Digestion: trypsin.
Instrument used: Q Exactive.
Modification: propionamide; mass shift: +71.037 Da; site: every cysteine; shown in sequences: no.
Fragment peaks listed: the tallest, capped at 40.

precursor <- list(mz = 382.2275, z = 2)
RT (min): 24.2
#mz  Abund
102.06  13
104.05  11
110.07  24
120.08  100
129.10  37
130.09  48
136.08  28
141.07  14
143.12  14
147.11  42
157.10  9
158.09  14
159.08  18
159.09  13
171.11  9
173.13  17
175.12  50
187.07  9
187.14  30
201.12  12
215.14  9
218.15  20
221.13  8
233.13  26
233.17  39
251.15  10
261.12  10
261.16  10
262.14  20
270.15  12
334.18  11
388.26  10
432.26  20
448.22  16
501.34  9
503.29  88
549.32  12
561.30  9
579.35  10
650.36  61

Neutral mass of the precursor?
The value is 762.440 Da, the product of (m/z − 1.00728) and 2.

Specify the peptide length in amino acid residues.
7 residues long.

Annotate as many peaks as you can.
* 175.12 = y1 +R
* 432.26 = y4 +SGL
* 503.29 = y5 +A
* 650.36 = y6 +F
* 261.16 = b2 +IF
* 158.09 = y1-NH3
* 233.17 = a2
* 141.07 = AS-H2O internal
* 143.12 = GL-CO internal
* 159.08 = AS internal
* 171.11 = GL internal
* 120.08 = immonium F

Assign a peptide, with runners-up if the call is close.
IFASGLR
Confidence: fairly high
Competing matches: none

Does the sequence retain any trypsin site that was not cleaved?
No site was missed.